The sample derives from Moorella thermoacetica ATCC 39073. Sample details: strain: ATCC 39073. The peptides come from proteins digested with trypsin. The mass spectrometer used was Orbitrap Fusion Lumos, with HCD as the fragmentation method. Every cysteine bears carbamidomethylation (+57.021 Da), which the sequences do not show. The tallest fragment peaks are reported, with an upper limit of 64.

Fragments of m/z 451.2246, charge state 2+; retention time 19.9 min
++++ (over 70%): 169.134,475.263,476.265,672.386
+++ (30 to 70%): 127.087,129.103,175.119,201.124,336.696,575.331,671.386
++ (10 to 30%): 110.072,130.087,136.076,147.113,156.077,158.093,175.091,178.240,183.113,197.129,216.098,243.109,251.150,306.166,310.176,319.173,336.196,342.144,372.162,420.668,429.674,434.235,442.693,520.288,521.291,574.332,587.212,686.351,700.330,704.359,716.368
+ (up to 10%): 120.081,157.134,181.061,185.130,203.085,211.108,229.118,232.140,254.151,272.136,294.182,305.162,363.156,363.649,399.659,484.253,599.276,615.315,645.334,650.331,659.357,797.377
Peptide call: SQATGFYK
Match probability: 0.90
Modified residues: none; Monoisotopic mass: 900.4341 Da; Precursor error: +0.6 ppm; Backbone bonds with an ion: 4 of 7; Observed mass: 900.435 Da
Annotation: 120.081 = Imm-F; 129.103 = y1-H2O; 130.087 = y1-NH3; 136.076 = Imm-Y; 147.113 = y1; 216.098 = b2; 310.176 = y2; 615.315 = y5; 686.351 = y6; 797.377 = y7-NH3